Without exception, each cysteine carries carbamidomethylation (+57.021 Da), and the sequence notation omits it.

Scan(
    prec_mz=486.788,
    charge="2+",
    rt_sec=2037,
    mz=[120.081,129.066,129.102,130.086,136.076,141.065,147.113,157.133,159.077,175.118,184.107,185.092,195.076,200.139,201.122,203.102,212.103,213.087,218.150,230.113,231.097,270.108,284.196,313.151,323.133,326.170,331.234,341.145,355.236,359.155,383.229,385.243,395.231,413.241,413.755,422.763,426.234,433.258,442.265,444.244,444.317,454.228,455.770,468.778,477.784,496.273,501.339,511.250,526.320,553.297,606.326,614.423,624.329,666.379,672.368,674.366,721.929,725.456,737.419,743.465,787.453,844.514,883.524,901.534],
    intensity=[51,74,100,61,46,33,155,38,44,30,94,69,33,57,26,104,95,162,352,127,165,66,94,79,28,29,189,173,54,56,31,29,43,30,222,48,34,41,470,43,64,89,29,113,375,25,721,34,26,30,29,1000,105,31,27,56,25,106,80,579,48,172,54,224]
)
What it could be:
1. AGTELGLIAK	99%
Mods: none | Theoretical neutral mass: 971.5651 Da | Bonds covered: 9 of 9 | Observed mass: 971.561 Da | Order not shown by the fragments: none
Labelled peaks:
147.113	y1 +K
218.150	y2 +A
331.234	y3 +I
444.317	y4 +L
501.339	y5 +G
614.423	y6 +L
743.465	y7 +E
844.514	y8 +T
422.763	y8²⁺
901.534	y9 +G
129.066	b2 +AG
230.113	b3 +T
359.155	b4 +E
129.102	y1-H2O
130.086	y1-NH3
200.139	y2-H2O
201.122	y2-NH3
725.456	y7-H2O
413.755	y8-H2O²⁺
883.524	y9-H2O
442.265	y9-H2O²⁺
212.103	b3-H2O
341.145	b4-H2O
454.228	b5-H2O
511.250	b6-H2O
624.329	b7-H2O
737.419	b8-H2O
477.784	prec-H2O²⁺
141.065	internal GT-H2O
159.077	internal GT
203.102	internal TE-CO
213.087	internal TE-H2O
231.097	internal TE
284.196	internal LGL
355.236	internal GLIA
413.241	internal ELGL

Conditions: Protease used: trypsin. Note that the data were acquired on LTQ Orbitrap Elite with HCD fragmentation.